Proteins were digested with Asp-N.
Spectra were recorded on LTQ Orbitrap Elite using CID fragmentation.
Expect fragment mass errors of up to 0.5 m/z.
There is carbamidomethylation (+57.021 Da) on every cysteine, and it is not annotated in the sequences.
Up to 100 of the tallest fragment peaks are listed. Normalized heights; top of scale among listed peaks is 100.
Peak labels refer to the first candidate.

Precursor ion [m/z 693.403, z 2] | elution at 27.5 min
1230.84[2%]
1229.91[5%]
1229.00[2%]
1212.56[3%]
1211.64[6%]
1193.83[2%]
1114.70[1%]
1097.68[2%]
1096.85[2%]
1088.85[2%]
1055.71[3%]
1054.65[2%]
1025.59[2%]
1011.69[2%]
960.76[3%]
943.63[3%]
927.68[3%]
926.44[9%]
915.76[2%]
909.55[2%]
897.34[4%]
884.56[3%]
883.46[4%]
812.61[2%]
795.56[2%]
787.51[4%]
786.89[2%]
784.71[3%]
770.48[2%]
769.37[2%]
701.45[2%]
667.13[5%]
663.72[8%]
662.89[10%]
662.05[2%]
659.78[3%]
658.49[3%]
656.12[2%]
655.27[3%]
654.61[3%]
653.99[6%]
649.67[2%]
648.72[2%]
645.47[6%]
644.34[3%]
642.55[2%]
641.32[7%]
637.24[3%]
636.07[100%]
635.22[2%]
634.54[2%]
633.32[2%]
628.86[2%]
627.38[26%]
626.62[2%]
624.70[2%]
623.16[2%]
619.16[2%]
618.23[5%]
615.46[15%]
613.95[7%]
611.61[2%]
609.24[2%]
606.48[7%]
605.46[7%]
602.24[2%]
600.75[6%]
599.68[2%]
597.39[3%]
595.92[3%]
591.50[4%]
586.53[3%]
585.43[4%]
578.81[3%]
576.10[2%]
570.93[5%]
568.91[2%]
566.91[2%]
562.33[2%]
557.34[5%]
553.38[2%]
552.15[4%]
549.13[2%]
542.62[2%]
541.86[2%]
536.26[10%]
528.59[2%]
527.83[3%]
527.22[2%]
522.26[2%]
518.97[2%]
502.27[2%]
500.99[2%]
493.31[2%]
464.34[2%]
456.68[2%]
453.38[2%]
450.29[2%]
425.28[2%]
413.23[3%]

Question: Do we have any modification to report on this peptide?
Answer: No modifications to list.

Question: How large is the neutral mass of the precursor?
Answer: The calculation (m/z − 1.00728) × 2 returns 1384.791 Da.

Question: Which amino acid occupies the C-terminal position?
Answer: R, that is, arginine.

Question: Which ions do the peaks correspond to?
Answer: y3-NH3 = 413.23; b4-H2O = 425.28; y9^2 = 536.26; b5 = 557.34; y5-NH3 = 585.43; y5 = 602.24; y11-H2O^2 or y11-NH3^2 = 627.38; y11^2 = 636.07; y8-NH3 = 926.44; y8 = 943.63; b10 = 1055.71; b11 = 1211.64; b11 M+1 = 1212.56

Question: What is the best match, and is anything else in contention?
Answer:
  DAKKNQVTAVRR: 99%

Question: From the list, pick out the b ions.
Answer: b5, b10 and b11.

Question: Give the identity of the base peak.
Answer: Peak m/z 636.07 -> y11^2: the last 11 residues (AKKNQVTAVRR), charge 2+.